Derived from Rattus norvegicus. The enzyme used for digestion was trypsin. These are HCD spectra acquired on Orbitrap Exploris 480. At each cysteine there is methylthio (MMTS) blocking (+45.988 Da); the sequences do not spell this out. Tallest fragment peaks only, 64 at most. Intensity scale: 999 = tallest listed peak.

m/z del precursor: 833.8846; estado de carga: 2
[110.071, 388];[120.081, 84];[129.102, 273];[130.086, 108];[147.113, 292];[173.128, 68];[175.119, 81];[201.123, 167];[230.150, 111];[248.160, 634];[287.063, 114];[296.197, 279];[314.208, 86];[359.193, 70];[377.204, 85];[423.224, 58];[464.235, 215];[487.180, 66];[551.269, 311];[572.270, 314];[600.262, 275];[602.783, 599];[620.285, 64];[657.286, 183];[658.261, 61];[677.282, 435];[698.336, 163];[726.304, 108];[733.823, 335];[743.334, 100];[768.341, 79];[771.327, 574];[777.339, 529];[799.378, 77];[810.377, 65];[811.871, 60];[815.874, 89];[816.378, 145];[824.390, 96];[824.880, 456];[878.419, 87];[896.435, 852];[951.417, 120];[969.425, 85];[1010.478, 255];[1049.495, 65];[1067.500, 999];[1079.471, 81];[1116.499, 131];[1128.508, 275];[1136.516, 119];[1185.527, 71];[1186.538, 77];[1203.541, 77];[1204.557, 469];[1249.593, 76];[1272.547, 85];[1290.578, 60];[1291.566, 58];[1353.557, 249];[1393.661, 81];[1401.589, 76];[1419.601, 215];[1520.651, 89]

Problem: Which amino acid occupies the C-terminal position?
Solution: The residue is lysine (K).

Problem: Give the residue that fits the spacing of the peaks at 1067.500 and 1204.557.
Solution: Gap: 137.057 | Match: histidine (H) | Residue mass: 137.059

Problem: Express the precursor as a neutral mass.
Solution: A neutral mass of 1665.755 Da follows from (m/z − 1.00728) × 2.

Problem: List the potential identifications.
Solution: ISLCHGNPTFSSETK
Estimated probability: 99%
Next best: none close

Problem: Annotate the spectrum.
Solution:
147.113 y1
248.160 y2
377.204 y3
464.235 y4
551.269 y5
698.336 y6
799.378 y7
896.435 y8
1010.478 y9
1067.500 y10
1204.557 y11
602.783 y11²⁺
1353.557 y12
677.282 y12²⁺
733.823 y13²⁺
777.339 y14²⁺
201.123 b2
314.208 b3
600.262 b5
657.286 b6
771.327 b7
969.425 b9
1116.499 b10
1419.601 b13
1520.651 b14
129.102 y1-H2O
130.086 y1-NH3
230.150 y2-H2O
359.193 y3-H2O
878.419 y8-H2O
1049.495 y10-H2O
1186.538 y11-H2O
768.341 y14-H2O²⁺
296.197 b3-H2O
951.417 b9-H2O
1185.527 b11-H2O
1272.547 b12-H2O
1401.589 b13-H2O
173.128 a2
572.270 a5
743.334 a7
824.880 precursor-H2O²⁺
287.063 int CH
487.180 int SLCH
110.071 Imm-H
120.081 Imm-F

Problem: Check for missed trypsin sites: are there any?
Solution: Count: 0.

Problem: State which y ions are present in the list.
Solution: y1, y2, y3, y4, y5, y6, y7, y8, y9, y10, y11, y12, y13 and y14.

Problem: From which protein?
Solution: Alpha-1-inhibitor 3 (A1i3, P14046), residues 266 to 280; it is shared, with other genes numbering 1.

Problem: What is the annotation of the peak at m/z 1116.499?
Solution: The ion b10 accounts for m/z 1116.499: the first 10 residues (ISLCHGNPTF), charge 1+.